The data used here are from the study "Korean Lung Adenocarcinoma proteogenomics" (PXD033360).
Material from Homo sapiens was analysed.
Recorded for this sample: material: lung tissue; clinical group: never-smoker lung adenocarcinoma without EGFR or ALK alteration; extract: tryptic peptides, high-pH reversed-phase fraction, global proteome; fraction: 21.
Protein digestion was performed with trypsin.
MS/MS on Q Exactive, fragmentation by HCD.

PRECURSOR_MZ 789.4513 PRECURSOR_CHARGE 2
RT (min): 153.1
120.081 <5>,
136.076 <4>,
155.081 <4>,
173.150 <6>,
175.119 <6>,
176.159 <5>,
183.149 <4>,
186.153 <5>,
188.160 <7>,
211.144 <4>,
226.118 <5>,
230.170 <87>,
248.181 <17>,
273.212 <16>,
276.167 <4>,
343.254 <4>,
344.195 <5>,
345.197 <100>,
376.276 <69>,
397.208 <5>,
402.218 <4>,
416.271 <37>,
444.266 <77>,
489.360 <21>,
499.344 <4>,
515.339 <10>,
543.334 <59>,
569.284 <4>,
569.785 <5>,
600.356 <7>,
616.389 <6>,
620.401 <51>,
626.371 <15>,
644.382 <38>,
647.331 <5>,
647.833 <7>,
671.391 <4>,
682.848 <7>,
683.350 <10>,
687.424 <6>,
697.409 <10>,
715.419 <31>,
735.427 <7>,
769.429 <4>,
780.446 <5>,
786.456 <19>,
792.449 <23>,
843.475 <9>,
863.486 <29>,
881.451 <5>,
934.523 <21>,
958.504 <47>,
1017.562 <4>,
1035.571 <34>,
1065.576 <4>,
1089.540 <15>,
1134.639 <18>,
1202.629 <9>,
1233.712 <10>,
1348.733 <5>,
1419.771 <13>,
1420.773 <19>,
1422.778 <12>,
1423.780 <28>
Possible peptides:
- [+229.1629]-DVVTAAGDMLK[+229.1629], 0.99
PTMs: a TMT 6/10/11-plex tag on the N-terminus and a TMT 6/10/11-plex tag on K11
Calculated mass: 1576.8900 Da
Precursor error: -1.3 ppm
Backbone bonds with an ion: 10 of 10
Protein match: Prosaposin (PSAP, P07602)
Taxon: Homo sapiens
Observed mass: 1576.888 Da
Order not shown by the fragments: none
Ions assigned:
mz,ion
376.28,y1
489.36,y2
620.40,y3
735.43,y4
792.45,y5
863.49,y6
934.52,y7
1035.57,y8
1134.64,y9
1233.71,y10
345.20,b1
444.27,b2
543.33,b3
644.38,b4
715.42,b5
786.46,b6
843.48,b7
958.50,b8
1089.54,b9
1202.63,b10
1017.56,y8-H2O
626.37,b4-H2O
697.41,b5-H2O
416.27,a2
515.34,a3
616.39,a4
687.42,a5
780.45,precursor-H2O^2
230.17,whole tag